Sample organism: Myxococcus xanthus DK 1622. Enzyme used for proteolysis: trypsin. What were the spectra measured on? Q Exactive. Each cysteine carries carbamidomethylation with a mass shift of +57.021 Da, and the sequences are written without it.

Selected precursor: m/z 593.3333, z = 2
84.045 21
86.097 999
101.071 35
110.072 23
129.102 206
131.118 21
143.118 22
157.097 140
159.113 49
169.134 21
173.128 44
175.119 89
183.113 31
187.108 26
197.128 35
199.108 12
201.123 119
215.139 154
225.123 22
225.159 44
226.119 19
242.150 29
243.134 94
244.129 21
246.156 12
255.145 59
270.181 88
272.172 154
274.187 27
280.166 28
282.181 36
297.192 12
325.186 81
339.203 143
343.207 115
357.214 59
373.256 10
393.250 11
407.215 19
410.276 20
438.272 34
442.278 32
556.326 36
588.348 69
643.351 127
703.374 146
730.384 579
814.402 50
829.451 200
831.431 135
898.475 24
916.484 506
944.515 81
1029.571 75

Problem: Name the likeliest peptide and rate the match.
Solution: GVISVSSNVAPR
Confidence: 99%

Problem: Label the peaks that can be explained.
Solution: 86.097 imm L/I, 730.384 y7, 916.484 y9, 129.102 a2, 829.451 y8, 272.172 y2, 339.203 b4-H2O, 157.097 b2, 643.351 y6, 201.123 int. IS, 343.207 y3, 175.119 y1, 270.181 b3, 1029.571 y10, 357.214 b4, 255.145 y2-NH3, 159.113 int. SV-CO, 173.128 int. IS-CO, 556.326 y5, 438.272 b5-H2O, 442.278 y4, 183.113 int. IS-H2O, 187.108 int. SV, 898.475 y9-H2O
Probably mixed in: ELLQDSQVVR, charge 2, m/z 593.83; its peaks: 243.134 b2, 274.187 y2, 373.256 y3, 588.348 y5, 703.374 y6, 831.431 y7, 944.515 y8